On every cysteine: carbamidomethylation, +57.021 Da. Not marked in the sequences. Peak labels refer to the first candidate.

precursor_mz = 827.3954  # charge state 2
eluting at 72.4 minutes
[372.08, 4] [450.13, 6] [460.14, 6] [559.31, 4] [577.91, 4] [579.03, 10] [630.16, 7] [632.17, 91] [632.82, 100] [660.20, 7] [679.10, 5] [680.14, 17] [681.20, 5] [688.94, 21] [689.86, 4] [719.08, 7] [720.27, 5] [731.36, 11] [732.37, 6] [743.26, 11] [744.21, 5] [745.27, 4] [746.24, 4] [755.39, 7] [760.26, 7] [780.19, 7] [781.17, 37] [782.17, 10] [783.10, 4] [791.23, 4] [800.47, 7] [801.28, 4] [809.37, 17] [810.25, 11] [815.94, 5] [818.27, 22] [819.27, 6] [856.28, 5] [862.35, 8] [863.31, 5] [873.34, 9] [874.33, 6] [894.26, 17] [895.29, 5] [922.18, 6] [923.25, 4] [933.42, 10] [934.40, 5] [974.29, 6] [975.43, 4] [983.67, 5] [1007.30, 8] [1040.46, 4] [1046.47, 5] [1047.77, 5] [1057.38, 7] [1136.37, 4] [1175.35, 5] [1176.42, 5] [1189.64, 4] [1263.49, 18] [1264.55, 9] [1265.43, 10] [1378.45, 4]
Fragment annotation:
- 372.08: b3-NH3
- 450.13: y3
- 579.03: y4
- 630.16: b5-NH3
- 632.82: y10 2+
- 680.14: y5
- 681.20: y5 isotope
- 743.26: b6-NH3
- 744.21: b6-NH3 isotope
- 760.26: b6
- 781.17: y6
- 782.17: y6 isotope
- 818.27: precursor-H2O 2+
- 856.28: b7-NH3
- 873.34: b7
- 874.33: b7 isotope
- 894.26: y7
- 895.29: y7 isotope
- 974.29: b8
- 975.43: b8 isotope
- 1007.30: y8
- 1057.38: b9-H2O
- 1136.37: y9
- 1265.43: y10
- 1378.45: y11
Top hit: QFLEELLTTQ[Deamidated]CDR
Confidence in the match: 0.98
Modified residues: deamidation on Q10; Error: +2.8 ppm; Intensity explained: 48%; Cleavages seen: 9 of 12; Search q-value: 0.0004

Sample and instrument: The peptides come from proteins digested with trypsin. The method of fragmentation was CID. Expect fragment mass errors of up to 0.5 m/z.